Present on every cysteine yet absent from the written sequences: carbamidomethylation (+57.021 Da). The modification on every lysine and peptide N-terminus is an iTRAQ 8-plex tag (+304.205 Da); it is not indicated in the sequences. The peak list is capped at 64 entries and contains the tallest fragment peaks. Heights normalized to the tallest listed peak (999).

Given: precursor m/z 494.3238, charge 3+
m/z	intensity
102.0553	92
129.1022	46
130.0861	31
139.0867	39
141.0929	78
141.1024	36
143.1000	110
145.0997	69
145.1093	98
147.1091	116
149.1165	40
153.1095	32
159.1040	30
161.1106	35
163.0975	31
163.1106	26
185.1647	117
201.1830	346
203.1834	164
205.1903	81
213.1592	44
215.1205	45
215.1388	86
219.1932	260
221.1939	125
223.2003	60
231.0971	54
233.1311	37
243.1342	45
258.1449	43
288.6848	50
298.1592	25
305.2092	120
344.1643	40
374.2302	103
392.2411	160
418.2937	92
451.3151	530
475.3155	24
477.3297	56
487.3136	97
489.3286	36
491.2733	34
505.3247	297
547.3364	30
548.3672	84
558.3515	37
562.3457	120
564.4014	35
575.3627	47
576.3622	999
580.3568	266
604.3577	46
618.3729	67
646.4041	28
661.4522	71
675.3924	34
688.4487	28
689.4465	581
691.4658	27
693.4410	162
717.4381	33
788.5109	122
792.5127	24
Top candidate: SLALVLEK - 99%
Formula: C54[13C]14H121N15[15N]2O18 | Calculated monoisotopic mass: 1479.9486 Da | Bonds covered: 7 of 7 | From protein: 6-phosphogluconolactonase (pgl, B0JSQ3) | Location: 18-25 | Taxon: Microcystis aeruginosa
Interpreted peaks:
| m/z | ion |
|---|---|
| 451.3151 | y(1) |
| 580.3568 | y(2) |
| 693.4410 | y(3) |
| 792.5127 | y(4) |
| 392.2411 | b(1) |
| 505.3247 | b(2) |
| 576.3622 | b(3) |
| 689.4465 | b(4) |
| 788.5109 | b(5) |
| 562.3457 | y(2)-H2O |
| 487.3136 | b(2)-H2O |
| 558.3515 | b(3)-H2O |
| 477.3297 | a(2) |
| 548.3672 | a(3) |
| 661.4522 | a(4) |
| 185.1647 | internal-LV-CO |
| 213.1592 | internal-LV |
| 215.1388 | internal-LE-CO |
| 243.1342 | internal-LE |
| 102.0553 | immonium E |
| 305.2092 | whole tag |

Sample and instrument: The biological material was derived from Microcystis aeruginosa. The protein sample was treated with trypsin for digestion. Spectra from Q Exactive HF, fragmentation method HCD.